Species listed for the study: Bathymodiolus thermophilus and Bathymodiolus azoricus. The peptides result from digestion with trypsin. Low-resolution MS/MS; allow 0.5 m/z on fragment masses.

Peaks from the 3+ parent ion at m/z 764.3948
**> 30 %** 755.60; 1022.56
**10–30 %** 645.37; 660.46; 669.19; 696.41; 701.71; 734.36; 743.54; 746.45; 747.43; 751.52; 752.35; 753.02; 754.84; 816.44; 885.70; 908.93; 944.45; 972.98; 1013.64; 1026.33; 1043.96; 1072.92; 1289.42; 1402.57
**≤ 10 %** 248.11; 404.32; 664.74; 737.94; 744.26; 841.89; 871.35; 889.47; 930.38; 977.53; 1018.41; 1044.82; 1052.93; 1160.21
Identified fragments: y_2 +TK = 248.11, y_4 +GV = 404.32, y_7 +NAA = 660.46, y_9 +QT = 889.47, y_20^2 = 1052.93, b_9 = 930.38, b_12 +MVE = 1289.42, b_12^2 = 645.37, b_13 +I = 1402.57, b_13^2 = 701.71, b_15^2 +QT = 816.44, b_17^2 +NA = 908.93, b_18^2 +A = 944.45, b_19^2 +G = 972.98, b_20^2 +V = 1022.56, b_21^2 +T = 1072.92, y_9-H2O = 871.35, y_17-H2O^2 = 885.70, b_7-H2O = 696.41, b_20-H2O^2 = 1013.64
Top hit: SVGM[Oxidation]LPLSEMVEIQTNAAGVTK 85%; alternatively something else 15%
PTMs: oxidation on M4
Chemical formula: C97H167N25O34S2
Share of listed intensity explained: 55%
Bond coverage: 10 of 21
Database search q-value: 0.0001
Neutral mass: 2290.163 Da
Order taken from the database: S1-V2, G3-E9, M10-E12, Q14-T15, N16-A17